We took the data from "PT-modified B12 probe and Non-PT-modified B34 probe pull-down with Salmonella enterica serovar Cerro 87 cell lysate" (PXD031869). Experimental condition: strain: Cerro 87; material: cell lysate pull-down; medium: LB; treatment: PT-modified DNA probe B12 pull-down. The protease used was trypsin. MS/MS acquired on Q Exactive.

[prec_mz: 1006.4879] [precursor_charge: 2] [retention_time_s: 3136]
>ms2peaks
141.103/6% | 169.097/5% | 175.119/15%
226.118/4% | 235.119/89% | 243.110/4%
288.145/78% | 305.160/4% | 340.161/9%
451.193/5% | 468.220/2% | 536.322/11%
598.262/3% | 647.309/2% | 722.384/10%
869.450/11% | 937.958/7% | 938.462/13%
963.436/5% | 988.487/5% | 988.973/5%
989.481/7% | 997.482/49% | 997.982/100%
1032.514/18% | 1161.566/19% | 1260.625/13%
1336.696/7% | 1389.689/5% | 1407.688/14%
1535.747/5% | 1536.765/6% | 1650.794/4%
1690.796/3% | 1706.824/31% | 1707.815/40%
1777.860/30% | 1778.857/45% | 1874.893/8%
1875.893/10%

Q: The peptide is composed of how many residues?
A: 17 amino acid residues.

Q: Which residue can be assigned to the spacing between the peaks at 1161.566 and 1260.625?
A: The spacing of 99.059 matches valine (V), whose residue mass is 99.068.

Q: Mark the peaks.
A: y1 = 175.119; y4 = 536.322; y6 = 722.384; y7 = 869.450; y8 = 1032.514; y9 = 1161.566; y10 = 1260.625; y11 = 1407.688; y12 = 1535.747; y14 = 1706.824; y15 = 1777.860; y16 = 1874.893; y16²⁺ = 937.958; b2 = 235.119; b15 = 1690.796; y2-NH3 = 305.160; y11-H2O = 1389.689; b3-H2O = 288.145; b9-NH3 = 963.436; parent-H2O²⁺ = 997.482; parent-NH3²⁺ = 997.982; internal PA-CO = 141.103; internal PA = 169.097; internal PAG = 226.118; internal NQ = 243.110; internal PAGN = 340.161; internal PAGNQ = 468.220; y16²⁺ M+1 = 938.462; y14 M+1 = 1707.815; y15 M+1 = 1778.857; y16 M+1 = 1875.893

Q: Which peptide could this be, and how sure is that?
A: HPAGNQFVEYFGETLFR [99%]

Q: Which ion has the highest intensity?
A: m/z 997.982 is labelled parent-NH3²⁺, which refers to the whole peptide after loss of ammonia.

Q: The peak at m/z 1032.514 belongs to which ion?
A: The annotation at m/z 1032.514 is y8, which stands for the last 8 residues (YFGETLFR), charge 1+.